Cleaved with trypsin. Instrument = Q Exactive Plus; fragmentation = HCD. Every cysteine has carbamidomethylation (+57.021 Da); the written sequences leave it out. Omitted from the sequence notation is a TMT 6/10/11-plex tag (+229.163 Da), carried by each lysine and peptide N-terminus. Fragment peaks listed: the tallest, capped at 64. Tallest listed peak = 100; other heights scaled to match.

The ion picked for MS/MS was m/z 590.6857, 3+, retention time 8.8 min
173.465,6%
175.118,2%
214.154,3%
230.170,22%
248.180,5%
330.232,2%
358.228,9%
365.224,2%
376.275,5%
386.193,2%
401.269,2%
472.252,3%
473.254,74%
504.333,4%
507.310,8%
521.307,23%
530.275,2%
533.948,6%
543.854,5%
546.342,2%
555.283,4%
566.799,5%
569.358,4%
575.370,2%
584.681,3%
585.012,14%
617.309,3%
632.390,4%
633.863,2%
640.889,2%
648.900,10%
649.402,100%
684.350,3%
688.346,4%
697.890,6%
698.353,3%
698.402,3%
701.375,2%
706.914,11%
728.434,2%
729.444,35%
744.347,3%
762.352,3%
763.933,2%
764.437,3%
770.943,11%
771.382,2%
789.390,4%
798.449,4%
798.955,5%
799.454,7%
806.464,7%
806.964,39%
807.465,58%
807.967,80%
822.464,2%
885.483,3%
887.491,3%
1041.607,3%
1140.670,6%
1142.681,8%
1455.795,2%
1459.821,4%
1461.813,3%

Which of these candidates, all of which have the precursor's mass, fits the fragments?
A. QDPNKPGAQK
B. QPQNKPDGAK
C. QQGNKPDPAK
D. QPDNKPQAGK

The answer is A, QDPNKPGAQK. Count the b and y ions that match: 16 for A, 6 for B, 4 for C and 13 for D.

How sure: very high
Fragment annotation:
| m/z | ion |
|---|---|
| 230.170 | tag ion |
| 330.232 | a1 |
| 358.228 | b1 |
| 365.224 | y5++ |
| 376.275 | y1 |
| 473.254 | b2 |
| 504.333 | y2 |
| 521.307 | b5++ |
| 543.854 | y6++ |
| 569.358 | int PNK |
| 575.370 | y3 |
| 584.681 | p-H2O+++ |
| 585.012 | p-NH3+++ |
| 632.390 | y4 |
| 633.863 | b8++ |
| 640.889 | y8-NH3++ |
| 649.402 | y8++ |
| 684.350 | b4 |
| 697.890 | b9++ |
| 698.402 | y9-NH3++ |
| 706.914 | y9++ |
| 729.444 | y5 |
| 1041.607 | b5 |